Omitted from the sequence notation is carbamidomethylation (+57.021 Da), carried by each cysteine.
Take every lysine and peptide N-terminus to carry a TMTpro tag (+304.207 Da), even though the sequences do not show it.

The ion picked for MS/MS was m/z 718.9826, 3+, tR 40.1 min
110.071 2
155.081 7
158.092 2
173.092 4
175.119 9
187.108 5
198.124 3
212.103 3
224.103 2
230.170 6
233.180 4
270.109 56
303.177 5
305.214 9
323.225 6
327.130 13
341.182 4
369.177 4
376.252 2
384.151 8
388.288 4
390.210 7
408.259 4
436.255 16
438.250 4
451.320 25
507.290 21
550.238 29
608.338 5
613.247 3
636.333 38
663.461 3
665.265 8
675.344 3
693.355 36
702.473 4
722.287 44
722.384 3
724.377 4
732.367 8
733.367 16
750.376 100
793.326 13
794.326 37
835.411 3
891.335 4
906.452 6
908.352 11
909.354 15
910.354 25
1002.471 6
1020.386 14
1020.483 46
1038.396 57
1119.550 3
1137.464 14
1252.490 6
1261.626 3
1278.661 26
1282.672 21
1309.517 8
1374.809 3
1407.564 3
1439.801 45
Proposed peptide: MAEGGPGDVEDAGDCSGAR
Estimated probability: 99%
Modified residues: only the fixed ones | Molecular formula: C78[13C]7H136N24[15N]2O35S2 | Calculated mass: 2153.9278 Da | Precursor mass error: -0.9 ppm | Explained intensity: 50% | Backbone bonds with an ion: 13 of 18 | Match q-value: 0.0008 | Source protein: Armadillo repeat-containing X-linked protein 3 (Armcx3, Q5XID7) | Protein positions: 38-56 | Organism: Rattus norvegicus | Observed mass: 2153.926 Da
Matched peaks:
110.071 2 ?
155.081 7 int. GP
158.092 2 y1-17
173.092 4 ?
175.119 9 y1
187.108 5 ?
198.124 3 ?
212.103 3 int. GGP
224.103 2 ?
230.170 6 ?
233.180 4 ?
270.109 56 int. PGD
303.177 5 y3
305.214 9 whole tag
323.225 6 ?
327.130 13 int. GPGD
341.182 4 ?
369.177 4 int. PGDV
376.252 2 ?
384.151 8 ?
388.288 4 ?
390.210 7 y4
408.259 4 a1
436.255 16 b1
438.250 4 ?
451.320 25 ?
507.290 21 b2
550.238 29 y5
608.338 5 a3
613.247 3 int. PGDVED
636.333 38 b3
663.461 3 ?
665.265 8 y6
675.344 3 b4-18
693.355 36 b4
702.473 4 ?
722.287 44 y7
722.384 3 a5
724.377 4 ?
732.367 8 b5-18
733.367 16 ?
750.376 100 b5
793.326 13 y8
794.326 37 ?
835.411 3 ?
891.335 4 ?
906.452 6 ?
908.352 11 y9
909.354 15 ?
910.354 25 ?
1002.471 6 ?
1020.386 14 ?
1020.483 46 ?
1038.396 57 ?
1119.550 3 ?
1137.464 14 ?
1252.490 6 ?
1261.626 3 ?
1278.661 26 ?
1282.672 21 ?
1309.517 8 ?
1374.809 3 ?
1407.564 3 ?
1439.801 45 ?

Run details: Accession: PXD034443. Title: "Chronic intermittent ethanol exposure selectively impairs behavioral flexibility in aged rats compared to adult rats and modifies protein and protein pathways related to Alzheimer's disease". Derived from Rattus norvegicus. Sample details: material: hippocampus; time: aged (70 weeks old at start); tmt mix: ethanol gavage and water gavage rats; fraction: 1. The proteins were cleaved with trypsin. Analysis was carried out on Q Exactive HF.